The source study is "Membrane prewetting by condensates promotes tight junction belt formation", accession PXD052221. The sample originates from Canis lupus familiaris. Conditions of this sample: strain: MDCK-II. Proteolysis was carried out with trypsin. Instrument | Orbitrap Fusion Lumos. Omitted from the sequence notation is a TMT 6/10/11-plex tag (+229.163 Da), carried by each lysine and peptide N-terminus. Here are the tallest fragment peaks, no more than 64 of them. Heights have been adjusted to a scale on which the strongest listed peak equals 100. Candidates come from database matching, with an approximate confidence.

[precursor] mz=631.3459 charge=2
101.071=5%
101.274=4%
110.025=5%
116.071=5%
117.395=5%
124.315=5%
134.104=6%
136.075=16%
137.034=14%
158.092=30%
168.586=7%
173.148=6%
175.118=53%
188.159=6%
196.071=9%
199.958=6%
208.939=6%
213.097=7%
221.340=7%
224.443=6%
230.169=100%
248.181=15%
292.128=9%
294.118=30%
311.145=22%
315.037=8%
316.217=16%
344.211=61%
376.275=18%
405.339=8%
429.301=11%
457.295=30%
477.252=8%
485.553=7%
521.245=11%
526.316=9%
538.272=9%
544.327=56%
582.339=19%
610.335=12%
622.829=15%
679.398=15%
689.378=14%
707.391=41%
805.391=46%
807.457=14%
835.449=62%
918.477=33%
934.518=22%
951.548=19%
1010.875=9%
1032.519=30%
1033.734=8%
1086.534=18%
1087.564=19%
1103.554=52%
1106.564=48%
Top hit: NLSYQVH(+15.99)R - 90%
PTMs: oxidation on H7 | Theoretical neutral mass: 1260.6778 Da | Matched intensity: 63% | Cleavages seen: 7 of 7 | Protein match: Catenin delta 1 (CTNND1, A0A8C0MG83) | Protein positions: 585-592 | Species: Canis lupus | Residues whose order the peaks leave open: none
Peak labels: 101.071 = imm Q; 136.075 = imm Y; 158.092 = y1-NH3+; 175.118 = y1+; 230.169 = tag ion; 292.128 = internal YQ; 311.145 = y2-NH3+; 316.217 = a1+; 344.211 = b1+; 429.301 = a2+; 457.295 = b2+; 526.316 = b3-H2O+; 538.272 = y4-NH3+; 544.327 = b3+; 622.829 = precursor-NH3++; 679.398 = a4+; 689.378 = b4-H2O+; 707.391 = b4+; 805.391 = y6+; 807.457 = a5+; 835.449 = b5+; 918.477 = y7+; 934.518 = b6+; 1087.564 = b7+